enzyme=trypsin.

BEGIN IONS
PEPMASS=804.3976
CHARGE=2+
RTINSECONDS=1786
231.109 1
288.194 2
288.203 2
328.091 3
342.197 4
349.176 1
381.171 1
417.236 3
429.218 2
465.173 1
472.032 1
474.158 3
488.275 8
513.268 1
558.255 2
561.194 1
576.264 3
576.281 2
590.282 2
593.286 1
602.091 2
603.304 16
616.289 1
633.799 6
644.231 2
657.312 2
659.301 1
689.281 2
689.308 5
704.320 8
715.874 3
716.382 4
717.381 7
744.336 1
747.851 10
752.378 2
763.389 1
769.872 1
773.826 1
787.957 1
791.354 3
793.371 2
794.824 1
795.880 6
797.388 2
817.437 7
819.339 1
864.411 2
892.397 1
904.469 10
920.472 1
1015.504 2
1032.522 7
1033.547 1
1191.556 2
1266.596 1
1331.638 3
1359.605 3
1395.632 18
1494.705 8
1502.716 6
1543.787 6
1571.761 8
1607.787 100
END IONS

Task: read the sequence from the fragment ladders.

Neutral precursor mass: 1606.781 Da, from m/z 804.3976 at charge 2+.

y series (read from the C-terminus; start 19.018, water plus a proton):
y2 288.203: +269.185 = a gap that fits L/I + R (order open)
y3 417.236: +129.033 = E
y4 488.275: +71.039 = A
y5 603.304: +115.029 = D
y6 716.382: +113.078 = L/I
y7 817.437: +101.055 = T
y8 904.469: +87.032 = S
y9 1032.522: +128.053 = Q
y11 1266.596: +234.074 = a gap that fits M(+15.99) + S (order open)
y12 1395.632: +129.036 = E
y13 1494.705: +99.073 = V
How far from the last y ion to MH+? 113.08 = L/I

b-ion ladder, read starting at the N-terminus, from a single proton (1.007):
b? 342.197: +341.190 = a gap (residues unknown)
b? 576.264: +234.067 = a gap that fits M(+15.99) + S (order open)
b? 704.320: +128.056 = Q
b? 791.354: +87.034 = S
b? 892.397: +101.043 = T
b? 1191.556: +299.159 = a gap that fits L/I + W (order open)
(MH+ - H2O) less the final b ion: 398.22 = a gap (residues unknown)

So far the sequence reads LVE{234.067}QSTLDAE{269.185}, with masses in place of the unread parts. Mass does not tell L from I, so L stands for either.

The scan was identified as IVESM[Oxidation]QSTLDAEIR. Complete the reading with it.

SM[Oxidation] accounts for the 234.067 gap (calc. 234.067).
IR accounts for the 269.185 gap (calc. 269.185).
Whole peptide: calculated 1606.787 Da, measured 1606.781.

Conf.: high, 99%
Annotated peaks: y(2) at 288.203; b(3) at 342.197; y(3) at 417.236; y(4) at 488.275; b(5)-H2O at 558.255; b(5) at 576.264; y(10)++ at 590.282; y(5) at 603.304; y(11)++ at 633.799; y(12)-H2O++ at 689.308; b(6) at 704.320; y(6) at 716.382; y(13)++ at 747.851; b(7) at 791.354; parent-NH3++ at 795.880; y(7) at 817.437; a(8) at 864.411; b(8) at 892.397; y(8) at 904.469; y(9)-NH3 at 1015.504; y(9) at 1032.522; b(11) at 1191.556; y(11) at 1266.596; y(12)-CH4SO at 1331.638; y(12) at 1395.632; y(13) at 1494.705; parent at 1607.787